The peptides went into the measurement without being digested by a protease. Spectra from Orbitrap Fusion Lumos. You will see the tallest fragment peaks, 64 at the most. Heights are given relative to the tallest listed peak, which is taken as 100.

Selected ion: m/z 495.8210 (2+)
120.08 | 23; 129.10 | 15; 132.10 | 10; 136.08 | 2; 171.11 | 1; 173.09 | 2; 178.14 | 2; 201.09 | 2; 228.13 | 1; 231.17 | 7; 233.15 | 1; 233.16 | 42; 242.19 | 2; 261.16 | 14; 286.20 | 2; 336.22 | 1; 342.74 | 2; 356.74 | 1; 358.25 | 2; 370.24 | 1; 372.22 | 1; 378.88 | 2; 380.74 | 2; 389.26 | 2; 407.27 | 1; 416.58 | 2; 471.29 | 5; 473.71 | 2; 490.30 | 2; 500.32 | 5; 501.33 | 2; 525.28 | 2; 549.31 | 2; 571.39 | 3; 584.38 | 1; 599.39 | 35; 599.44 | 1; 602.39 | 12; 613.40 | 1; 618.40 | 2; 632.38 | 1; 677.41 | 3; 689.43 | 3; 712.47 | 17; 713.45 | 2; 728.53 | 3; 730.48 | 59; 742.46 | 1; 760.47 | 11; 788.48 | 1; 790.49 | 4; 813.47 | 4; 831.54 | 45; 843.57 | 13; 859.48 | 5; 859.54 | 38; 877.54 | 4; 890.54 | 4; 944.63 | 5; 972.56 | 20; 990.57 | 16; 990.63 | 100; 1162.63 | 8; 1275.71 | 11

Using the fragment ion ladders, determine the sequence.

The precursor ion (m/z 495.8210, charge 2+) has a neutral mass of 989.627 Da.

Reading from the C-terminal end, the y series starts at water plus a proton (19.018):
y1 132.10: +113.08 = L/I
y2 231.17: +99.07 = V
y(n) 501.33: +270.16 = perhaps N + R (order unknown)
y(n) 602.39: +101.06 = T
y(n) 730.48: +128.09 = K
y(n) 843.57: +113.09 = L/I
Going from the last y ion to the whole peptide (MH+): 147.06 = F

b series, N-terminal residue first, counted from a proton (1.007):
b2 261.16: +260.15 = perhaps F + L/I (order unknown)
b3 389.26: +128.10 = K
b4 490.30: +101.04 = T
b5 618.40: +128.10 = K
b6 689.43: +71.03 = A
b7 760.47: +71.04 = A
b8 859.54: +99.07 = V
End of the b ladder to MH+ - H2O: 113.08 = L/I

The matched peptide reads FLKTKAAVI and has a calculated mass of 989.627 Da. These steps cannot tell L from I.

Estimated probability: 99%
Fragment ions:
- 990.63: precursor
- 730.48: y_7
- 831.54: a_8
- 233.16: a_2
- 859.54: b_8
- 120.08: immonium F
- 712.47: y_7-H2O
- 261.16: b_2
- 843.57: y_8
- 602.39: y_6
- 760.47: b_7
- 132.10: y_1
- 231.17: y_2
- 689.43: b_6
- 242.19: int LK
- 380.74: b_7^2
- 501.33: y_5
- 490.30: b_4
- 618.40: b_5
- 358.25: int KTK
- 713.45: y_7-NH3
- 389.26: b_3
- 742.46: b_7-H2O
- 370.24: int KAAV
- 171.11: int AV
- 356.74: y_7-H2O^2
- 372.22: b_3-NH3
- 336.22: b_6-H2O^2
- 584.38: y_6-H2O
Likely also present: EALKRNFL (2+, m/z 495.79): b_2 201.09, y_4 549.31, y_5 677.41, y_6 790.49, b_7 859.48